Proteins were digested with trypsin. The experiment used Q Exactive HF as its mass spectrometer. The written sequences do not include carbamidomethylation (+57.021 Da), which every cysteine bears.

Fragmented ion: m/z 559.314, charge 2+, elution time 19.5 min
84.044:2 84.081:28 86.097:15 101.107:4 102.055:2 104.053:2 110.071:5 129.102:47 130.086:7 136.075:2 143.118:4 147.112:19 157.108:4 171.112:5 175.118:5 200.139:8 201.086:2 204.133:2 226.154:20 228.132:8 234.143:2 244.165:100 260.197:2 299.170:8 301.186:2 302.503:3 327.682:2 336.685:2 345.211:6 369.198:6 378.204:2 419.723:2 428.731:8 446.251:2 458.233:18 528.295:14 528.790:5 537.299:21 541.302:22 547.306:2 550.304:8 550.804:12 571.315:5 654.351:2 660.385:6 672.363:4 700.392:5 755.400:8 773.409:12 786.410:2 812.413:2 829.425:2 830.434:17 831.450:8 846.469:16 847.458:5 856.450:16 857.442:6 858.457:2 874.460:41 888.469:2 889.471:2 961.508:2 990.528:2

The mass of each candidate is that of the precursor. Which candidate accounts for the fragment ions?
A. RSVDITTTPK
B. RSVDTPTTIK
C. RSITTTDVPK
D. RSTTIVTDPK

Answer: A
The number of matched b and y ions is 12 for A, 5 for B, 4 for C and 4 for D.

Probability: 0.99
Ion assignments: imm. K-NH3 at 84.081, imm. L/I at 86.097, imm. K at 101.107, y1-H2O at 129.102, y1-NH3 at 130.086, y1 at 147.112, y2-H2O at 226.154, y2 at 244.165, b6-H2O++ at 327.682, b6++ at 336.685, y3 at 345.211, b7-H2O++ at 378.204, b8-H2O++ at 428.731, b4 at 458.233, y5 at 547.306, p-H2O++ at 550.304, p-NH3++ at 550.804, b5 at 571.315, b6-H2O at 654.351, y6 at 660.385, b6 at 672.363, b7-H2O at 755.400, b7 at 773.409, b8-H2O at 856.450, b8 at 874.460, y9 at 961.508